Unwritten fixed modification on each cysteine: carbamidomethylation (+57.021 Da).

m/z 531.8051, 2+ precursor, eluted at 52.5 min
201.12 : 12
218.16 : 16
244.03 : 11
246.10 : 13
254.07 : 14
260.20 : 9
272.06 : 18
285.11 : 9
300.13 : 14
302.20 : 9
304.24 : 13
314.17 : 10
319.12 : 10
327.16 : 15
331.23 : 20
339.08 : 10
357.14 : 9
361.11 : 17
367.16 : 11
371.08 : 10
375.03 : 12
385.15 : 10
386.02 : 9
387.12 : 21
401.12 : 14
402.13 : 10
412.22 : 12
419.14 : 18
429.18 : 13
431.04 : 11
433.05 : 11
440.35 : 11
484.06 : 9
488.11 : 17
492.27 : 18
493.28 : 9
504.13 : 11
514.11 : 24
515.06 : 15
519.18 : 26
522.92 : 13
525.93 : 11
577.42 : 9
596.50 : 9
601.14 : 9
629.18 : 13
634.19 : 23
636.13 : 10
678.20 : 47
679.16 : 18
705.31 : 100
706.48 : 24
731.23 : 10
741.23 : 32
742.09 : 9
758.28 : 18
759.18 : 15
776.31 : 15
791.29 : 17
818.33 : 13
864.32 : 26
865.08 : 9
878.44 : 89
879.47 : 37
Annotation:
ion	m/z
a3	244.03
b3-18	254.07
y2	260.20
b3	272.06
y3	361.11
b4-18	367.16
b4	385.15
y4	492.27
parent-18^2	522.92
y5	678.20
y5 13C	679.16
y6	791.29
y7	878.44
y7 13C	879.47
Leading candidate: ALSIWMTLK [high, 99%]
Elemental formula: C50H83N11O12S | Monoisotopic mass: 1061.5943 Da | Bond coverage: 6 of 8 | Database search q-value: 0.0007 | Protein: Catabolic NAD-specific glutamate dehydrogenase RocG (rocG, P39633) | Measured neutral mass: 1061.596 Da | Order not shown by the fragments: A1-L2, L8-K9

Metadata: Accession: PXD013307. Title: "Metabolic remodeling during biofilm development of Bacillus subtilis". Sample: Bacillus subtilis subsp. subtilis NCIB 3610 = ATCC 6051 = DSM 10. Protease: trypsin. Fragmentation method: HCD. Fragment m/z values are accurate only to about 0.5.